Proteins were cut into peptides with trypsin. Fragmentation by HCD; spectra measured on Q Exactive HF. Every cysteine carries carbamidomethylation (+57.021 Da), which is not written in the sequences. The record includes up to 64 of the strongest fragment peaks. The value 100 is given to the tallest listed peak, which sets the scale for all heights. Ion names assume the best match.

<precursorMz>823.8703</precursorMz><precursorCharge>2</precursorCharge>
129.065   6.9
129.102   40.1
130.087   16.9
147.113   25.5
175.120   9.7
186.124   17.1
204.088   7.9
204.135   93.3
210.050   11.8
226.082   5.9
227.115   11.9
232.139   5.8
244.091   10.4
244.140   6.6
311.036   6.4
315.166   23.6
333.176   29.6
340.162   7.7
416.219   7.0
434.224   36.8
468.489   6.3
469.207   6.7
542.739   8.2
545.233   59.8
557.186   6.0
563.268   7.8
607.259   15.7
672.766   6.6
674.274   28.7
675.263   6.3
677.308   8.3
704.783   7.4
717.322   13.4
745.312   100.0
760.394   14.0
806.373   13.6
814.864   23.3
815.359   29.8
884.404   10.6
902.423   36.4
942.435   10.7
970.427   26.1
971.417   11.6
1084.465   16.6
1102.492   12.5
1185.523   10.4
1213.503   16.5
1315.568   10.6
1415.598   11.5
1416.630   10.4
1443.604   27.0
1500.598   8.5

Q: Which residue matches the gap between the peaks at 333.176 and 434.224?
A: Gap 101.048: threonine (T), residue mass 101.048.

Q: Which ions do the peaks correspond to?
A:
- 129.102: y1-H2O
- 130.087: y1-NH3
- 147.113: y1
- 186.124: y2-H2O
- 204.135: y2
- 226.082: internal NE-H2O
- 227.115: b2-NH3
- 244.091: internal NE
- 244.140: b2
- 315.166: y3-H2O
- 333.176: y3
- 340.162: internal PQN
- 416.219: y4-H2O
- 434.224: y4
- 469.207: internal PQNE
- 542.739: b10^2
- 545.233: b5
- 563.268: y5
- 607.259: b11^2
- 674.274: b6
- 677.308: y6
- 717.322: a7
- 745.312: b7
- 814.864: parent-H2O^2
- 815.359: parent-NH3^2
- 884.404: y8-H2O
- 902.423: y8
- 970.427: b9
- 1084.465: b10
- 1102.492: y10
- 1213.503: b11
- 1415.598: a13
- 1443.604: b13

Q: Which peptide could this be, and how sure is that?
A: SREGDEAPQNETEGK
Assignment confidence: very strong, 99%

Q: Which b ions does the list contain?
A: b2, b5, b6, b7, b9, b10, b11 and b13.

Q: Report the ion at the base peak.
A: mz=745.312; ion=b7; description=the first 7 residues (SREGDEA), charge 1+

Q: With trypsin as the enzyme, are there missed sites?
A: Yes: after R2 (1 in all).

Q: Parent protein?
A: Large neutral amino acids transporter small subunit 1 (aat-1, Q19834, Caenorhabditis elegans), residues 10 to 24.